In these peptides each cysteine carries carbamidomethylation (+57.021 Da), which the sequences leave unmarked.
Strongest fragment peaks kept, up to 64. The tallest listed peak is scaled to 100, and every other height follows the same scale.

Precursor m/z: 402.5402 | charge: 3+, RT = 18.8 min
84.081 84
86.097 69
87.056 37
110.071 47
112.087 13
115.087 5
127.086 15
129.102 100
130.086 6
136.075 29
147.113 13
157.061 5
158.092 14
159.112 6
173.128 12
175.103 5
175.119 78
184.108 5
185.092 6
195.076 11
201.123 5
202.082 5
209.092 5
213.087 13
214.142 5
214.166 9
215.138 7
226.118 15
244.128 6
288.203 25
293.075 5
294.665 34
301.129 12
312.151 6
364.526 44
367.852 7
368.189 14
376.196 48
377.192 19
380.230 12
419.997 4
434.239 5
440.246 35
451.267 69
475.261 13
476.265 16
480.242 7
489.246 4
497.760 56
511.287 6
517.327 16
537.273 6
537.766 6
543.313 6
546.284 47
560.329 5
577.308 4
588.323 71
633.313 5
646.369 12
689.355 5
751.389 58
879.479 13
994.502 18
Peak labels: 175.119 y_1 +R, 288.203 y_2 +I, 451.267 y_3 +Y, 588.323 y_4 +H, 294.665 y_4^2, 751.389 y_5 +Y, 376.196 y_5^2, 879.479 y_6 +K, 440.246 y_6^2, 994.502 y_7 +D, 497.760 y_7^2, 546.284 y_8^2 +P, 364.526 y_8^3, 158.092 y_1-NH3, 434.239 y_3-NH3, 489.246 y_7-NH3^2, 537.273 y_8-H2O^2, 537.766 y_8-NH3^2, 195.076 b_2-NH3, 301.129 b_5-NH3^2, 87.056 a_1, 184.108 a_2, 185.092 int PD-CO, 213.087 int PD, 244.128 int DK, 84.081 imm. K-NH3, 86.097 imm. L/I, 110.071 imm. H, 112.087 imm. R-NH3, 136.075 imm. Y
Sequence: NPDKYHYIR (almost certain, 99%)
Modifications: none; Explained intensity: 72%; Backbone bonds with an ion: 8 of 8; From protein: Myosin ID (DPMN_061933, A0A9D4HHM2); Protein's organism: Dreissena polymorpha

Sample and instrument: The sample was taken from Dreissena polymorpha. Peptides were generated by digestion with trypsin. Tandem mass spectra were obtained on Q Exactive.